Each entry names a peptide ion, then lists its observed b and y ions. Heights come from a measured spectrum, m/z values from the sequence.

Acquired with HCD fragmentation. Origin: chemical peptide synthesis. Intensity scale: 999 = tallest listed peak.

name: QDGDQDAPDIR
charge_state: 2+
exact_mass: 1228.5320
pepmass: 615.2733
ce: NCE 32
mz_array: [175.1190, 244.0928, 288.2030, 301.1143, 403.2299, 407.7063, 416.1412, 500.2827, 544.1998, 571.3198, 686.3468, 814.4053, 929.4323, 986.4537, 1101.4807]
intensity_array: [290, 220, 809, 60, 110, 20, 190, 999, 20, 849, 579, 250, 90, 310, 160]
ann: ["y_1", "b_2", "y_2", "b_3", "y_3", "y_7^2+", "b_4", "y_4", "b_5", "y_5", "y_6", "y_7", "y_8", "y_9", "y_10"]

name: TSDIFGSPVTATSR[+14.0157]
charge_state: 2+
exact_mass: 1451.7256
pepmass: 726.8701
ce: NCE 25
mz_array: [189.0870, 189.1346, 276.1666, 304.1139, 373.2138, 377.2143, 417.1980, 448.2514, 518.7747, 549.2991, 564.2664, 575.3168, 621.2878, 632.8303, 648.3675, 708.3199, 745.4203, 832.4523, 889.4738, 904.4411, 1036.5422, 1149.6262, 1264.6532]
intensity_array: [40, 10, 20, 589, 20, 40, 290, 40, 60, 80, 150, 30, 40, 20, 20, 100, 889, 260, 999, 10, 999, 60, 40]
ann: ["b_2", "y_1", "y_2", "b_3", "y_7^2+", "y_3", "b_4", "y_4", "y_10^2+", "y_5", "b_5", "y_11^2+", "b_6", "y_12^2+", "y_6", "b_7", "y_7", "y_8", "y_9", "b_9", "y_10", "y_11", "y_12"]

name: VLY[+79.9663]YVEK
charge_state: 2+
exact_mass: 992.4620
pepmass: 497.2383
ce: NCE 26
mz_array: [147.1128, 213.1598, 276.1554, 447.7041, 456.1894, 538.2871, 619.2527, 718.3212, 781.3168, 894.4009]
intensity_array: [60, 170, 60, 200, 70, 90, 70, 20, 999, 549]
ann: ["y_1", "b_2", "y_2", "y_6^2+", "b_3", "y_4", "b_4", "b_5", "y_5", "y_6"]

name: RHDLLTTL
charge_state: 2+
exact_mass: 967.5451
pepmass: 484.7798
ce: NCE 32
mz_array: [132.1019, 233.1496, 261.6428, 294.1673, 318.1848, 334.1973, 368.7086, 409.1942, 419.2325, 522.2783, 635.3624, 736.4100, 837.4577]
intensity_array: [260, 588, 260, 55, 96, 41, 137, 616, 27, 999, 985, 465, 137]
ann: ["y_1", "y_2", "b_4^2+", "b_2", "b_5^2+", "y_3", "b_6^2+", "b_3", "b_7^2+", "b_4", "b_5", "b_6", "b_7"]

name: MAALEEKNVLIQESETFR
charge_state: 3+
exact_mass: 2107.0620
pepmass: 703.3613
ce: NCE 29
mz_array: [175.1190, 203.0849, 274.1220, 322.1874, 423.2350, 493.7524, 550.2944, 552.2776, 639.3097, 645.2913, 732.3963, 768.3522, 773.3862, 796.9175, 887.4291, 896.4108, 917.9809, 953.4995, 986.4976, 989.0180, 1009.4949, 1099.5817, 1122.5790, 1212.6656]
intensity_array: [50, 190, 270, 40, 120, 150, 40, 60, 440, 50, 50, 609, 60, 50, 190, 999, 50, 370, 350, 70, 589, 450, 200, 130]
ann: ["y_1", "b_2", "b_3", "y_2", "y_3", "b_9^2+", "b_10^2+", "y_4", "y_5", "b_6", "y_12^2+", "y_6", "b_7", "y_13^2+", "b_8", "y_7", "y_15^2+", "y_16^2+", "b_9", "y_17^2+", "y_8", "b_10", "y_9", "b_11"]

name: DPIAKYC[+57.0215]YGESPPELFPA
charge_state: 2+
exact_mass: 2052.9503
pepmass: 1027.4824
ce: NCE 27
mz_array: [187.1077, 213.0870, 326.1711, 334.1761, 397.2082, 525.3031, 642.7819, 673.3555, 688.3665, 691.3083, 770.4083, 804.3560, 848.3971, 857.4404, 860.8980, 934.4322, 1011.4604, 1068.4819, 1197.5245, 1284.5565]
intensity_array: [999, 20, 70, 240, 90, 40, 10, 20, 50, 30, 240, 120, 50, 60, 100, 80, 60, 20, 80, 150]
ann: ["y_2", "b_2", "b_3", "y_3", "b_4", "b_5", "b_11^2+", "y_6", "b_6", "b_12^2+", "y_7", "b_14^2+", "b_7", "y_8", "b_15^2+", "b_16^2+", "b_8", "b_9", "b_10", "b_11"]

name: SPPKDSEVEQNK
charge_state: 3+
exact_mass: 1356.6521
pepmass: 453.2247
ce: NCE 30
mz_array: [147.1128, 185.0921, 195.1108, 261.1557, 389.2143, 518.2569, 538.7646, 587.2910, 617.3253, 635.8173, 741.3414, 746.3679, 833.4000, 948.4269]
intensity_array: [90, 310, 30, 150, 50, 290, 230, 999, 230, 100, 120, 50, 100, 340]
ann: ["y_1", "b_2", "y_3^2+", "y_2", "y_3", "y_4", "y_9^2+", "y_10^2+", "y_5", "y_11^2+", "b_7", "y_6", "y_7", "y_8"]